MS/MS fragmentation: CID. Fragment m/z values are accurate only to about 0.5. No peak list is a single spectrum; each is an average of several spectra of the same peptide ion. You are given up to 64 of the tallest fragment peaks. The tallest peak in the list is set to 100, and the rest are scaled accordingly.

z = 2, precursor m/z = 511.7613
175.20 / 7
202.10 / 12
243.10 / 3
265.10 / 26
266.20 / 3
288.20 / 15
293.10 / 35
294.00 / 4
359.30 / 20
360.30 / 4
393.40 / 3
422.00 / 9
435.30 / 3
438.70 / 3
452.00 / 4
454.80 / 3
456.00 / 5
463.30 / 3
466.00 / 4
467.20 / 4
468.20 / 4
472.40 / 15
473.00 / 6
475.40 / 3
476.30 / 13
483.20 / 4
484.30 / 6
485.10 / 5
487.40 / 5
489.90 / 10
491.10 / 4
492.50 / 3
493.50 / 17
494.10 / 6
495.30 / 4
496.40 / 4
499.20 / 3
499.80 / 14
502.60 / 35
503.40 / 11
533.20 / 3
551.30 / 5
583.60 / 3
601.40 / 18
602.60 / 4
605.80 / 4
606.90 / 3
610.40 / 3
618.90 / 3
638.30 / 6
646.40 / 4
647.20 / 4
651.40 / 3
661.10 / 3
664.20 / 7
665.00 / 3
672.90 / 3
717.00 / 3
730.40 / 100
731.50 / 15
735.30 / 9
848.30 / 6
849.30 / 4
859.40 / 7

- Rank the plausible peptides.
  YEEELAIR, probability 99%

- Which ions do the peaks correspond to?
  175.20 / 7 y1
202.10 / 12 none
243.10 / 3 none
265.10 / 26 a2
266.20 / 3 none
288.20 / 15 y2
293.10 / 35 b2
294.00 / 4 none
359.30 / 20 y3
360.30 / 4 y3 iso1
393.40 / 3 none
422.00 / 9 b3
435.30 / 3 none
438.70 / 3 none
452.00 / 4 none
454.80 / 3 none
456.00 / 5 none
463.30 / 3 none
466.00 / 4 none
467.20 / 4 none
468.20 / 4 none
472.40 / 15 y4
473.00 / 6 none
475.40 / 3 none
476.30 / 13 none
483.20 / 4 none
484.30 / 6 none
485.10 / 5 none
487.40 / 5 none
489.90 / 10 none
491.10 / 4 none
492.50 / 3 none
493.50 / 17 none
494.10 / 6 none
495.30 / 4 none
496.40 / 4 none
499.20 / 3 none
499.80 / 14 none
502.60 / 35 precursor-H2O²⁺
503.40 / 11 none
533.20 / 3 b4-H2O
551.30 / 5 b4
583.60 / 3 none
601.40 / 18 y5
602.60 / 4 y5 iso1
605.80 / 4 none
606.90 / 3 none
610.40 / 3 none
618.90 / 3 none
638.30 / 6 none
646.40 / 4 b5-H2O
647.20 / 4 none
651.40 / 3 none
661.10 / 3 none
664.20 / 7 b5
665.00 / 3 none
672.90 / 3 none
717.00 / 3 none
730.40 / 100 y6
731.50 / 15 y6 iso1
735.30 / 9 b6
848.30 / 6 b7
849.30 / 4 b7 iso1
859.40 / 7 y7

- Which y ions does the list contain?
  y1, y2, y3, y4, y5, y6 and y7.

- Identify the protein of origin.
  Coronin-like protein crn1 (crn1, O13923), residues 571 to 578.

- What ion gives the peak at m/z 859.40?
  The m/z 859.40 peak is y7, meaning the last 7 residues (EEELAIR), charge 1+.

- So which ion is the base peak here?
  The peak at m/z 730.40 is the ion y6, which here means the last 6 residues (EELAIR), charge 1+.